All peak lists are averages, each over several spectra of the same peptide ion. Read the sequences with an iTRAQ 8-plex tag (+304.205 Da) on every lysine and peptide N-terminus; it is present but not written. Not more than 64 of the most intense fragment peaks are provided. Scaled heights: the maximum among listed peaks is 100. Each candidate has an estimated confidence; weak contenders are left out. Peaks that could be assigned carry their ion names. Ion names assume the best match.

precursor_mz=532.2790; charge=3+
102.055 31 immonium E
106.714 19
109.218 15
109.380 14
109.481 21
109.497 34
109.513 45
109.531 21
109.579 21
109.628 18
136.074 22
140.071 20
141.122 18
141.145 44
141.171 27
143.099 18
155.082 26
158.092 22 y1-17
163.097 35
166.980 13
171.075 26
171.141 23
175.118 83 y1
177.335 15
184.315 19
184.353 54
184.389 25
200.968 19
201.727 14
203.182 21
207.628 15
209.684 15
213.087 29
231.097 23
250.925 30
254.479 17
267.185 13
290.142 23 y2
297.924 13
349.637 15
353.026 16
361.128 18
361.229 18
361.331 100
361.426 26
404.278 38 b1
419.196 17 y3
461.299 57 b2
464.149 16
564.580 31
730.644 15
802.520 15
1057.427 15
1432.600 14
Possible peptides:
* VGAATETELEDR (confidence 0.90)
Calculated monoisotopic mass: 1593.8153 Da
Matched intensity: 20%
Backbone bonds with an ion: 5 of 11

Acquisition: Biological source: Arabidopsis thaliana. Dissociation method: HCD.